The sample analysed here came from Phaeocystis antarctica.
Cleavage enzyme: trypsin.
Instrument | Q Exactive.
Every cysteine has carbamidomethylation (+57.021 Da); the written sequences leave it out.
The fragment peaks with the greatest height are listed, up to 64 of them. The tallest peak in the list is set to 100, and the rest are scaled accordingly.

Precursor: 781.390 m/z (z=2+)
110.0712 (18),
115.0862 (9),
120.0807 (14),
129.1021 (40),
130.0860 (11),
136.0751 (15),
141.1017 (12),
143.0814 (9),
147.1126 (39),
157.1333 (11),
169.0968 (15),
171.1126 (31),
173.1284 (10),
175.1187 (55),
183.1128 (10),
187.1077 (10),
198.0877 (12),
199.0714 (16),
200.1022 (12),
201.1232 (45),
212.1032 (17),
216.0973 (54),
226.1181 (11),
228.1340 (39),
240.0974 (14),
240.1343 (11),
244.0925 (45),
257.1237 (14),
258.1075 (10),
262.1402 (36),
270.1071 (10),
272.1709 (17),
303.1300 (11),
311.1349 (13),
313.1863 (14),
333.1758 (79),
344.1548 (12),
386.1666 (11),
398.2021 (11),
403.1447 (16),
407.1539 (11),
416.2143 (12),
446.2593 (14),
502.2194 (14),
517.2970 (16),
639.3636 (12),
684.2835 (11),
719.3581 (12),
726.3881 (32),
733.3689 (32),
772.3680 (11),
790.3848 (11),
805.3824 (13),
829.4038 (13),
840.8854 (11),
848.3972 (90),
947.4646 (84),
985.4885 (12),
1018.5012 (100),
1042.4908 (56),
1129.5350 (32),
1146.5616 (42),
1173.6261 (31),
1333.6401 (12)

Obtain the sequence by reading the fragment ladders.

Precursor record: m/z 781.390 | charge 2+ | neutral mass 1560.765 Da.

y-ion ladder, read starting at the C-terminus, from H2O plus a proton (19.018):
y1 147.1126: +128.0948 = K
y2 262.1402: +115.0276 = D
y3 333.1758: +71.0356 = A
y4 446.2593: +113.0835 = L/I
y5 517.2970: +71.0377 = A
y7 733.3689: +216.0719 = a gap that could be D + T, or E + S
y8 848.3972: +115.0283 = D
y9 947.4646: +99.0674 = V
y10 1018.5012: +71.0366 = A
y11 1146.5616: +128.0604 = Q
Gap from the last y ion to MH+: 415.21 = a gap that this step does not resolve

The b ions, taken from the N-terminus, build up from a proton (1.007):
b2 201.1232: +200.1159 = a gap that could be L/I + S, or T + V
b4 416.2143: +215.0911 = a gap that could be N + T, or Q + S
b ion 829.4038: +413.1895 = a gap that this step does not resolve

So far the sequence reads [gap 200.1159][gap 215.0911]QAVD[gap 216.0719]ALADK, with masses in place of the unread parts. Read L as L or I.

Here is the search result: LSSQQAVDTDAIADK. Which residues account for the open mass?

The gap of 200.1159 is LS, calculated 200.116.
The gap of 215.0911 is SQ, calculated 215.091.
The gap of 216.0719 is TD, calculated 216.075.
The whole peptide comes to 1560.763 Da, against 1560.765 measured.

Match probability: 0.99
Peaks accounted for: 129.1021 is y1-H2O, 130.0860 is y1-NH3, 147.1126 is y1, 171.1126 is internal AV, 173.1284 is a2, 183.1128 is b2-H2O, 198.0877 is internal SQ-H2O, 200.1022 is internal QA, 201.1232 is b2, 216.0973 is internal SQ, 257.1237 is internal QQ, 262.1402 is y2, 303.1300 is internal SSQ, 333.1758 is y3, 344.1548 is internal SQQ, 398.2021 is b4-H2O, 403.1447 is internal DTDA, 416.2143 is b4, 446.2593 is y4, 517.2970 is y5, 733.3689 is y7, 829.4038 is b8, 848.3972 is y8, 947.4646 is y9, 1018.5012 is y10, 1129.5350 is y11-NH3, 1146.5616 is y11